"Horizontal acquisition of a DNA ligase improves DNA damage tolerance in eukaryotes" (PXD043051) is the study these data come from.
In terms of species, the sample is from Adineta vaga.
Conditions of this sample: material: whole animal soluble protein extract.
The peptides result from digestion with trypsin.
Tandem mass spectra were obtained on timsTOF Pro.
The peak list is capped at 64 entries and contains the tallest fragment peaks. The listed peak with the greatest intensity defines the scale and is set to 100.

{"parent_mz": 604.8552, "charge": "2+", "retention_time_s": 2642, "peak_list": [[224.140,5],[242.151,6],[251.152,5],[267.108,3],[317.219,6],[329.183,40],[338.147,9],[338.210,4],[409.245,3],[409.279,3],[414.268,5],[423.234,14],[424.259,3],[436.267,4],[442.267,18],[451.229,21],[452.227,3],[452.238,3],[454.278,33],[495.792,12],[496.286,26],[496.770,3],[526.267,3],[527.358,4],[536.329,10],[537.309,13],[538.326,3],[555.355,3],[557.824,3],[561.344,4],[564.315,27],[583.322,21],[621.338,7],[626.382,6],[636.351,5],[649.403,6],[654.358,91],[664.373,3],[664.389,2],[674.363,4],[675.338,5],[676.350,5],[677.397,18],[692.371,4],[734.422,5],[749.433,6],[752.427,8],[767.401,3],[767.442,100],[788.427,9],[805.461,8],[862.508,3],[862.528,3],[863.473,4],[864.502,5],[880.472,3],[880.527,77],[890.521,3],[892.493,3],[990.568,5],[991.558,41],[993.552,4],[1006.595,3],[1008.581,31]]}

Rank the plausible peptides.
SLQLLAEHLGK
How sure: 0.99
Could also be: nothing close

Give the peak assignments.
767.44 = y7, 654.36 = y6, 880.53 = y8, 991.56 = y9-17, 329.18 = b3, 454.28 = y4, 1008.58 = y9, 496.29 = y9-17^2, 451.23 = int(LAEH), 583.32 = y5, 442.27 = b4, 495.79 = y9-18^2, 338.15 = int(AEH), 242.15 = int(LQ), 749.43 = y7-18, 317.22 = y3, 626.38 = b6, 636.35 = y6-18, 864.50 = a8, 990.57 = y9-18, 251.15 = int(HL), 561.34 = y10^2, 527.36 = a5, 436.27 = y4-18, 555.36 = b5, 538.33 = b5-17, 892.49 = b8, 424.26 = b4-18, 267.11 = int(EH)

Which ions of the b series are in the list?
b3, b4, b5, b6 and b8.

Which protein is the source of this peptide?
Exocyst complex component 7 (EDS130_LOCUS18502, A0A813QA48, Adineta ricciae), residues 225 to 235 (shared; other genes: 1).

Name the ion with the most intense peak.
At m/z 767.442: y7, corresponding to the last 7 residues (LAEHLGK), charge 1+.